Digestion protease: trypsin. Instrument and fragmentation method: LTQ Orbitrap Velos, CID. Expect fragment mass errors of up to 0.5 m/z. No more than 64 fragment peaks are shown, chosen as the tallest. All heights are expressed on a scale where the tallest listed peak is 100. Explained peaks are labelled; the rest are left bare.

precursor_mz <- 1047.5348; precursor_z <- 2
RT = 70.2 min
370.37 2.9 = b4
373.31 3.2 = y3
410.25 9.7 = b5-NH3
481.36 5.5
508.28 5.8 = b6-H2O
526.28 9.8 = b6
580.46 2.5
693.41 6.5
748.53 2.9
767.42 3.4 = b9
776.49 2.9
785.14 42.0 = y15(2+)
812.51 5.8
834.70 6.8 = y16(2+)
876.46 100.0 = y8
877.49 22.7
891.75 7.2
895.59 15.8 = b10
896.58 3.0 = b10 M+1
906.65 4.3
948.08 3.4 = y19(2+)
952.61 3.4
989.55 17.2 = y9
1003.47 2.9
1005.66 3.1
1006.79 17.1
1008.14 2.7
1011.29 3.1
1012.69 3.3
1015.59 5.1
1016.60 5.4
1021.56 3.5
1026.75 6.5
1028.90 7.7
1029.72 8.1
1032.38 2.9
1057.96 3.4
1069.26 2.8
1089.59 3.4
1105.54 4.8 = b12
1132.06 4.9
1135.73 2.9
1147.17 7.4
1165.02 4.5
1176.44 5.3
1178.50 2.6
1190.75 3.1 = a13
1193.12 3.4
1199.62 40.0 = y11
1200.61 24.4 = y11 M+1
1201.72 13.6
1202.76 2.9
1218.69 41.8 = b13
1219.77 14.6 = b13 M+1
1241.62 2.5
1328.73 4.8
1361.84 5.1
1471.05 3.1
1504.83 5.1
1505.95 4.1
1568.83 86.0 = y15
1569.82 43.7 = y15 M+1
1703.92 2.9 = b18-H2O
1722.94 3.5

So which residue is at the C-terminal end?
Arginine (R)

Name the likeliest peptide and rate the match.
1. QALGGVPGSQPLLPSGM(ox)DPTR (prob. 99%)